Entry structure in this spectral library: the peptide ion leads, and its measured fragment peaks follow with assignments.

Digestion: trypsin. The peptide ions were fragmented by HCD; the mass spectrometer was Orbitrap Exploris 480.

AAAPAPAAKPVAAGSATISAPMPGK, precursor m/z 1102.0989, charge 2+
115.086=6% a2
122.512=4%
129.101=10% y1-H2O
141.101=4% internal AP-CO
143.081=5% b2
147.112=6% y1
169.096=17% internal AP
173.092=3% internal AT
175.118=3%
186.123=4% a3
200.138=9% internal AK
204.133=7% y2
214.118=6% b3
229.100=4% internal PM
240.133=26% internal AAP
266.148=3% internal PAP
268.128=4%
283.176=8% y3-H2O
301.186=100% y3
301.230=3%
311.170=14% b4
337.185=10% internal APAP
354.213=6% a5
368.227=37% internal PAAK
382.207=11% b5
408.222=16% internal PAPAA
432.226=4% y4
453.244=3%
479.257=8% b6
503.258=4%
529.277=38% y5
536.316=18% internal PAPAAK
550.296=8% b7
600.312=9% y6
607.351=6%
621.332=11% b8
687.347=16% y7
693.379=4% b17-H2O²⁺
749.423=6% b9
800.433=3% y8
890.468=3%
908.479=4%
911.497=14% y20²⁺
945.549=4% b11
995.542=14% y22²⁺
1031.055=5% y23²⁺
1084.576=4%
1116.568=5% y12
1135.620=3%
1187.610=5% y13
1258.631=6% y14
1293.715=6%
1454.758=49% y16
1461.793=4%
1516.832=4% b18
1522.807=3%
1582.872=8% y17
1603.878=4% b19
1654.898=3%
1657.896=4% b20-NH3
1674.909=9% b20
1675.934=8%
1821.994=11% y20
1903.005=8% b22
Estimated probability: 0.99

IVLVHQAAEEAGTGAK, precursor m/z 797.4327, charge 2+
110.071=44% Imm-H
129.102=31% y1-H2O
130.086=10% y1-NH3
136.076=6%
147.113=28% y1
155.093=9%
157.133=6%
175.120=8%
185.129=7%
185.165=46% a2
209.141=5% internal VH-CO
213.160=100% b2
215.140=5%
218.150=8% y2
237.134=16% internal VH
243.134=11%
249.098=6%
266.124=24% internal HQ
275.171=17% y3
281.223=8%
326.244=72% b3
350.216=10% internal LVH
365.193=7% internal VHQ
376.220=11% y4
397.318=6% a4
425.312=8% b4
433.241=20% y5
478.277=7% internal LVHQ
504.279=15% y6
534.377=13% a5
562.369=20% b5
567.766=9%
585.280=65% y12²⁺
633.323=10% y7
634.815=14% y13²⁺
666.287=6%
690.435=14% b6
691.346=20%
691.856=15%
737.327=6%
740.891=10% y15²⁺
761.469=10% b7
762.339=12%
779.356=7%
788.428=5% p-H2O²⁺
788.921=9% p-NH3²⁺
832.506=7% b8
833.389=27% y9
834.403=9%
904.435=70% y10
961.549=6% b9
981.474=8%
1014.469=10%
1015.468=26% y11-NH3
1023.479=10%
1024.501=7%
1032.494=57% y11
1090.587=6% b10
1151.561=7%
1161.643=5%
1169.552=89% y12
1268.619=21% y13
1381.711=15% y14
1447.765=5% b15
Estimated probability: 0.99

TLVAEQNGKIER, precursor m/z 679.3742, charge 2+
110.071=13%
120.080=6%
122.081=5%
129.066=4%
129.102=31%
130.086=5%
136.076=8%
143.117=24% internal VA-CO
147.112=7%
155.081=5%
171.112=24% internal VA
175.119=31% y1
187.110=5%
187.144=100% a2
187.164=6%
197.128=5% b2-H2O
201.087=6% internal AE
215.139=91% b2
228.134=6%
242.152=4%
244.092=6%
300.155=6% internal VAE
314.206=19% b3
315.126=4%
385.246=5% b4
414.717=4%
417.242=9% y3
487.248=6% y8²⁺
518.256=4%
522.773=13% y9²⁺
523.271=13% y9²⁺ 13C
524.742=17%
533.275=4%
572.304=11% y10²⁺
572.809=17%
573.270=51%
602.357=19% y5
661.329=12%
662.317=9%
670.809=5%
671.298=8%
699.373=4% y6-NH3
706.294=6%
716.403=14% y6
744.346=17%
784.392=4%
827.441=6% y7-NH3
828.431=7%
834.403=5%
844.458=20% y7
873.399=5%
956.473=8% y8-NH3
973.502=27% y8
974.489=18%
981.440=4%
1001.448=8%
1027.505=4% y9-NH3
1028.513=6%
1044.538=54% y9
1048.474=11%
1116.483=9%
1143.604=33% y10
1145.569=15%
1187.510=10%
Estimated probability: 0.99

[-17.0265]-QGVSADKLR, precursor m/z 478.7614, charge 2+
110.071=31%
112.087=7% Imm-R-NH3
115.087=7%
120.080=17%
122.081=12%
129.102=100%
130.086=34%
131.081=12% internal SA-CO
136.075=45%
141.065=15% a2
143.117=7%
145.097=7%
147.113=47%
158.093=7% y1-NH3
159.076=23% internal SA
159.112=11% internal VS-CO
169.060=8% b2
173.092=7%
173.128=8%
175.119=64% y1
181.096=11%
187.071=13% internal AD
187.108=13% internal VS
201.123=12%
218.150=7%
219.112=7%
240.134=48% a3
244.129=8% internal DK
258.144=14% internal VSA
268.130=24% b3
273.643=9%
274.104=7% internal SAD
279.134=31%
288.202=19% y2
292.131=9%
301.683=13% y5²⁺
327.167=11% a4
329.155=7%
337.149=31% b4-H2O
345.200=57% y6²⁺
355.159=19% b4
373.208=32%
408.187=7% b5-H2O
416.297=47% y3
461.246=9%
469.760=10% p-H2O²⁺
531.324=57% y4
546.280=8%
569.280=22%
592.267=8%
599.351=23%
600.347=13%
602.360=55% y5
645.366=8%
654.370=19%
666.403=12%
671.374=28%
672.369=15% y6-NH3
682.366=16%
684.341=10%
689.392=87% y6
783.413=16%
811.410=14%
812.401=8%
Estimated probability: 0.99

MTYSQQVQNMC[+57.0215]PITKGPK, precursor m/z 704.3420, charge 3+
110.070=19%
120.080=23%
129.101=65% y1-H2O
130.085=13% y1-NH3
133.042=32% Imm-C(cam)
136.075=100% Imm-Y
143.117=16%
147.112=31% y1
155.080=11%
159.091=11%
160.078=67%
169.132=13%
173.127=12%
175.118=18%
185.163=13%
197.127=15%
200.138=11%
201.122=16%
205.099=43% a2
213.159=12%
215.083=19% b2-H2O
215.137=16%
216.097=24%
226.153=15% y2-H2O
228.132=13%
233.094=31% b2
237.121=21%
244.092=18%
244.163=21% y2
254.149=20%
263.141=23%
301.186=23% y3
313.186=13%
323.169=10%
344.158=12%
385.187=16%
414.233=23%
424.216=32%
442.227=44%
459.263=21%
474.215=11%
497.269=20%
516.283=28%
530.330=15% y5
537.244=13%
555.254=33%
573.268=37%
599.300=11%
686.351=18%
687.350=18%
737.384=19%
740.462=55% y7
858.422=15% y15²⁺
900.495=27% y8
936.479=15%
939.956=13% y16²⁺
940.472=14%
1031.531=15% y9
1037.573=35%
1145.573=29% y10
1197.593=12%
1256.606=16% y11-NH3
1273.625=21% y11
1372.701=13% y12
Estimated probability: 0.99